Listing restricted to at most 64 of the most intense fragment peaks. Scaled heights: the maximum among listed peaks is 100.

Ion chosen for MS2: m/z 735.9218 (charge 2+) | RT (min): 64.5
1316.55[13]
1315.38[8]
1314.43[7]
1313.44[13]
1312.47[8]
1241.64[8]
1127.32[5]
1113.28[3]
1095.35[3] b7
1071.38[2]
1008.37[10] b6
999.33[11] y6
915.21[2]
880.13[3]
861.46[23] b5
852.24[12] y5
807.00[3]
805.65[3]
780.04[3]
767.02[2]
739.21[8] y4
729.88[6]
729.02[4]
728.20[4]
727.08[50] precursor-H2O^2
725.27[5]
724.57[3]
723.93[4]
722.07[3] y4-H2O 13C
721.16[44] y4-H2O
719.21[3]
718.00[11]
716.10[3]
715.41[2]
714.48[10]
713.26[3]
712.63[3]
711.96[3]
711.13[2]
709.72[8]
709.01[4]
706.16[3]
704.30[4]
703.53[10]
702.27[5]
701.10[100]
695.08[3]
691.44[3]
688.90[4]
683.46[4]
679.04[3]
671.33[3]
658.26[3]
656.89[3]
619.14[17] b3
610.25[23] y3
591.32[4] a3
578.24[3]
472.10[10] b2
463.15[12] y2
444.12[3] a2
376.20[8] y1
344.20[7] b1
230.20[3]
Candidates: {"[TMT6plex]-NQFLEFSK[TMT6plex]": "firm"}
Modified residues: a TMT 6/10/11-plex tag on the N-terminus and a TMT 6/10/11-plex tag on K8
Chemical formula: C63[13C]8H109N13[15N]2O18
Calculated monoisotopic mass: 1469.8284 Da
Intensity explained: 44%
Bond coverage: 7 of 7
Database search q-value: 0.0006

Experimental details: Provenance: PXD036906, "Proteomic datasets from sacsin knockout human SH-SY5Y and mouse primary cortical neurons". Species sampled: Mus musculus. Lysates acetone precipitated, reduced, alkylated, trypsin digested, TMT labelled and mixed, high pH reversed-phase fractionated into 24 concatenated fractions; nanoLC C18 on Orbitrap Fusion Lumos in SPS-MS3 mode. Proteins were subjected to digestion with trypsin. Tandem mass spectra were obtained by CID. Fragments were measured at unit resolution, so match them within 0.5 m/z.